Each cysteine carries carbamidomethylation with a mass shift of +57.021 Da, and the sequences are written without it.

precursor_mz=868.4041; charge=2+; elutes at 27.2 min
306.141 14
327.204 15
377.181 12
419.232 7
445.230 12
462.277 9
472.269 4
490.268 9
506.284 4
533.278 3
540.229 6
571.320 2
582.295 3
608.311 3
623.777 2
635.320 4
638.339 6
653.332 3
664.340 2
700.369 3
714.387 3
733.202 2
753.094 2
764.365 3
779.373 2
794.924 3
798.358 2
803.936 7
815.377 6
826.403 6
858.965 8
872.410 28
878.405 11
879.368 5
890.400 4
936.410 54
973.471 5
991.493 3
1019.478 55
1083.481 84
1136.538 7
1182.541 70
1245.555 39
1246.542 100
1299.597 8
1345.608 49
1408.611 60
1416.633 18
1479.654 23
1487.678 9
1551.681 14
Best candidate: ALAAYYFGS(fo)EEAM(ox)IR
Reliability: 0.85
Also possible: none
Modified residues: formylation on S9 and oxidation on M13
Molecular formula: C78H114N18O25S
Monoisotopic mass: 1734.7923 Da
Error: +0.8 ppm
Matched intensity: 63%
Backbone bonds with an ion: 7 of 14
Precursor neutral mass: 1734.794 Da
Peak labels:
327.204	b4
419.232	int(LAAY)
490.268	b5
571.320	y5-CH4SO
623.777	y10++
635.320	y5
653.332	b6
700.369	y6-CH4SO
764.365	y6
872.410	y8-CH4SO
936.410	y8
1019.478	y9-CH4SO
1083.481	y9
1182.541	y10-CH4SO
1246.542	y10
1345.608	y11-CH4SO
1487.678	y13-CH4SO
1551.681	y13

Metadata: Sampled organism(s): Arabidopsis thaliana. Sample details: material: rosette leaf, StrepTactin affinity eluate. Proteolytic enzyme: trypsin. Measurements were performed with Q Exactive as the instrument.